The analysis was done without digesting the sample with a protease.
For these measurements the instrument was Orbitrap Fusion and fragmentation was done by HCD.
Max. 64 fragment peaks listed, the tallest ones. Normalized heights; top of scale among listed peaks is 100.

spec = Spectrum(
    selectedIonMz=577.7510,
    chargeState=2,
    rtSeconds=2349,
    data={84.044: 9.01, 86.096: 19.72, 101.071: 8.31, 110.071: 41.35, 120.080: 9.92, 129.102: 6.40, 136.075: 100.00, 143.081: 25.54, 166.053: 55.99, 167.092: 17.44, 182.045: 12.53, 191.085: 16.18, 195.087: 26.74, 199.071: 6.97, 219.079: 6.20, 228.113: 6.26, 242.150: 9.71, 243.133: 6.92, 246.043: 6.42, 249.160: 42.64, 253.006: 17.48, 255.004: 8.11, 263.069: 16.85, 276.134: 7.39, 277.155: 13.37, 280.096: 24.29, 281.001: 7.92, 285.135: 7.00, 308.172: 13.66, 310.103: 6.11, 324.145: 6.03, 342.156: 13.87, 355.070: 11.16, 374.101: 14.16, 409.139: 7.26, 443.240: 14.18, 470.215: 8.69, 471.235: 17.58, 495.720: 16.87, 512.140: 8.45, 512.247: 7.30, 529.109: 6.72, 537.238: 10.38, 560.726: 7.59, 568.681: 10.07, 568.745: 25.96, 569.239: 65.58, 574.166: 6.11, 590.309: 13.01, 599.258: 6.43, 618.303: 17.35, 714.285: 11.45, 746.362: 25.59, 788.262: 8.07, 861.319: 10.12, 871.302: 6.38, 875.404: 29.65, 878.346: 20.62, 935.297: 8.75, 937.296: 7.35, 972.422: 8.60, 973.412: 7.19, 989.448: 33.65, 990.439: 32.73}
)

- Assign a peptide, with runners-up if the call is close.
  YLGHFQENM(ox)
Confidence in the match: secure, 99%
Next best: none

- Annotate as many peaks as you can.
  166.053 = y1, 280.096 = y2, 409.139 = y3, 878.346 = y7, 277.155 = b2, 471.235 = b4, 618.303 = b5, 746.362 = b6, 875.404 = b7, 989.448 = b8, 263.069 = y2-NH3, 861.319 = y7-NH3, 973.412 = y8-H2O, 972.422 = b8-NH3, 249.160 = a2, 443.240 = a4, 590.309 = a5, 568.745 = parent-H2O^2, 569.239 = parent-NH3^2, 167.092 = int(GH-CO), 195.087 = int(GH), 276.134 = int(FQ), 285.135 = int(HF), 308.172 = int(LGH), 342.156 = int(GHF), 470.215 = int(GHFQ), 84.044 = E-H2O immonium, 86.096 = L/I immonium, 101.071 = Q immonium, 110.071 = H immonium, 120.080 = F immonium, 136.075 = Y immonium

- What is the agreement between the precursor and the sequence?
  The error is +1.0 ppm relative to the theoretical m/z of 577.7504.

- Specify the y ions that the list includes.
  y1, y2, y3 and y7.

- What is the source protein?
  Spatacsin (SPG11, Q96JI7), residues 800 to 808.